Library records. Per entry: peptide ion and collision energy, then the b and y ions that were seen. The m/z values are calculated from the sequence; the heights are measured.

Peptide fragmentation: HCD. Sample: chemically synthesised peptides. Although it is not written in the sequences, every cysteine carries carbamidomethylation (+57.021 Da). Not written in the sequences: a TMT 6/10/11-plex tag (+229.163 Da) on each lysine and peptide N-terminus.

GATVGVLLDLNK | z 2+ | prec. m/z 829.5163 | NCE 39
287.192 ... 38 [b1]
358.229 ... 54 [b2]
376.276 ... 82 [y1]
459.276 ... 88 [b3]
490.319 ... 26 [y2]
558.345 ... 51 [b4]
603.403 ... 100 [y3]
615.366 ... 81 [b5]
714.435 ... 61 [b6]
718.430 ... 48 [y4]
827.519 ... 68 [b7]
831.514 ... 49 [y5]
940.603 ... 19 [b8]
944.598 ... 40 [y6]
1055.630 ... 59 [b9]
1100.688 ... 37 [y8]
1168.714 ... 23 [b10]
1199.756 ... 15 [y9]
1300.804 ... 16 [y10]

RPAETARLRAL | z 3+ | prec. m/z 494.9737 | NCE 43
132.102 ... 46 [y1]
193.639 ... 33 [b1(2+)]
203.139 ... 24 [y2]
277.684 ... 9 [b3(2+)]
342.206 ... 49 [b4(2+)]
350.235 ... 11 [y6(2+)]
359.240 ... 33 [y3]
386.271 ... 44 [b1]
392.729 ... 18 [b5(2+)]
400.759 ... 82 [y7(2+)]
465.280 ... 6 [y8(2+)]
472.324 ... 63 [y4]
500.799 ... 11 [y9(2+)]
506.298 ... 15 [b7(2+)]
549.325 ... 100 [y10(2+)]
562.841 ... 48 [b8(2+)]
640.891 ... 7 [b9(2+)]
855.489 ... 7 [b6]
1097.643 ... 16 [y10]

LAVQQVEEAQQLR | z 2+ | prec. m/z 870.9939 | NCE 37
175.119 ... 42 [y1]
288.203 ... 7 [y2]
343.254 ... 79 [b1]
414.291 ... 100 [b2]
416.262 ... 7 [y3]
513.360 ... 52 [b3]
544.320 ... 6 [y4]
615.357 ... 38 [y5]
641.418 ... 35 [b4]
744.400 ... 24 [y6]
769.477 ... 41 [b5]
868.545 ... 18 [b6]
873.442 ... 16 [y7]
972.511 ... 17 [y8]
997.588 ... 14 [b7]
1100.569 ... 16 [y9]
1126.631 ... 13 [b8]
1197.668 ... 8 [b9]
1228.628 ... 24 [y10]
1325.726 ... 4 [b10]
1327.696 ... 19 [y11]
1398.734 ... 32 [y12]
1453.785 ... 2 [b11]
1566.869 ... 6 [b12]

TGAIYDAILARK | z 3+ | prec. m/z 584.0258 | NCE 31
302.211 ... 1 [y3(2+)]
331.218 ... 5 [b1]
358.753 ... 2 [y4(2+)]
376.276 ... 9 [y1]
388.239 ... 2 [b2]
450.813 ... 100 [y6(2+)]
459.276 ... 4 [b3]
508.327 ... 1 [y7(2+)]
572.361 ... 10 [b4]
589.858 ... 2 [y8(2+)]
603.414 ... 1 [y3]
646.400 ... 3 [y9(2+)]
681.919 ... 2 [y10(2+)]
687.901 ... 5 [b11(2+)]
710.430 ... 12 [y11(2+)]
716.498 ... 2 [y4]
735.424 ... 2 [b5]
850.451 ... 39 [b6]
900.619 ... 1 [y6]
921.488 ... 12 [b7]
1015.646 ... 1 [y7]
1034.572 ... 5 [b8]
1178.709 ... 1 [y8]